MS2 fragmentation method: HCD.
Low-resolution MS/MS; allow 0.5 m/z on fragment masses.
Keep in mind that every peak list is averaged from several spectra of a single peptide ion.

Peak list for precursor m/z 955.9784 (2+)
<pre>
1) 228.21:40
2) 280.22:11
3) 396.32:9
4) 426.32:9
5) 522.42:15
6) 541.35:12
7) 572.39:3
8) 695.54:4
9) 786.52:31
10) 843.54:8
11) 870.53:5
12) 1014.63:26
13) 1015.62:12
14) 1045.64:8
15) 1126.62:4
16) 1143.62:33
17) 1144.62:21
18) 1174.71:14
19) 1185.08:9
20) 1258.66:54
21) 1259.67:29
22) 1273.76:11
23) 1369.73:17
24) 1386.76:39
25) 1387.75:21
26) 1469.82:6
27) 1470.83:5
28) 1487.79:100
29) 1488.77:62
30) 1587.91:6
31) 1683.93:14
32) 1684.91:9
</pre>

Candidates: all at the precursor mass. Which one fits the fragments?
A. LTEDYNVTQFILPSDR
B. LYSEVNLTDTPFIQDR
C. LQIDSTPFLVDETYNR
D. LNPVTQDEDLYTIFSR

It's D: LNPVTQDEDLYTIFSR.

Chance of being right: 0.99
Interpreted peaks: 1487.79 [y12]; 1488.77 [y12 13C]; 1258.66 [y10]; 228.21 [b2]; 1386.76 [y11]; 1143.62 [y9]; 786.52 [y6]; 1259.67 [y10 13C]; 1014.63 [y8]; 1387.75 [y11 13C]; 1144.62 [y9 13C]; 1369.73 [y11-17]; 522.42 [y4]; 1683.93 [y14]; 1015.62 [y8 13C]; 396.32 [a4]; 1684.91 [y14 13C]; 1469.82 [y12-18]; 1126.62 [y9-17]; 572.39 [y9^2+]